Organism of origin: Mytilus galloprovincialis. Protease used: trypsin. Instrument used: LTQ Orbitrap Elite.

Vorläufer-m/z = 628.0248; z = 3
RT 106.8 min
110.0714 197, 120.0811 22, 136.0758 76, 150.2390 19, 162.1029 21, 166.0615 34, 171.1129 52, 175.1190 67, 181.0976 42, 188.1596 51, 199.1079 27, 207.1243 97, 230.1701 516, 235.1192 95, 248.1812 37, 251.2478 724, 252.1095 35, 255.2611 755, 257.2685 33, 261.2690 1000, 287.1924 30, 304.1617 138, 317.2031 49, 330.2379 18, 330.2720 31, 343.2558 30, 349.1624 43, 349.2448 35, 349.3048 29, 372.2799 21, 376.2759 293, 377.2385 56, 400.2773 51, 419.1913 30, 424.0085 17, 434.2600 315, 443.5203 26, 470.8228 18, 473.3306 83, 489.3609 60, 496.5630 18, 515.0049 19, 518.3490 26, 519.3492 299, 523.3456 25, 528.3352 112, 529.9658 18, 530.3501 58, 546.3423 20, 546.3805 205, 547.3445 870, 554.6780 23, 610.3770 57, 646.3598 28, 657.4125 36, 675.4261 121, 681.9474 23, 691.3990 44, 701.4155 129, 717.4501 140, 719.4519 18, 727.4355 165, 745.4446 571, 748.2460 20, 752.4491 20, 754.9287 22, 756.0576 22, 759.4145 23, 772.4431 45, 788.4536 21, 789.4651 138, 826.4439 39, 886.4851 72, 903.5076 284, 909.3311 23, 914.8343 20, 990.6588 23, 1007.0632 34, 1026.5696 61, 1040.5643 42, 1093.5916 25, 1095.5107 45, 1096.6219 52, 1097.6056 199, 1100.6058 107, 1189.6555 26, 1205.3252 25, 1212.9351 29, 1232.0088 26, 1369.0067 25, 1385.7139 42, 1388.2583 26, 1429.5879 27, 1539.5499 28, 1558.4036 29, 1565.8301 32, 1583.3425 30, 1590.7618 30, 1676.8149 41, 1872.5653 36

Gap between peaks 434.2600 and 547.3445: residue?
Measured gap 113.0845 versus residue mass 113.0841: a match to leucine or isoleucine (L/I).

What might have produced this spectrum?
(tmt)-FGIPTPHNNEGIK(tmt)
Conf.: 99%

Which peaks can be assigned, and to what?
547.3445 = b3 | 745.4446 = b5 | 230.1701 = whole tag | 434.2600 = b2 | 519.3492 = a3 | 376.2759 = y1 | 903.5076 = y6 | 546.3805 = y3 | 110.0714 = imm. H | 727.4355 = b5-H2O | 717.4501 = a5 | 789.4651 = y5 | 675.4261 = y4 | 886.4851 = y6-NH3 | 489.3609 = y2 | 377.2385 = b1 | 772.4431 = y5-NH3 | 349.1624 = internal PHN | 1040.5643 = y7 | 657.4125 = y4-H2O | 349.2448 = a1 | 1093.5916 = b8 | 120.0811 = imm. F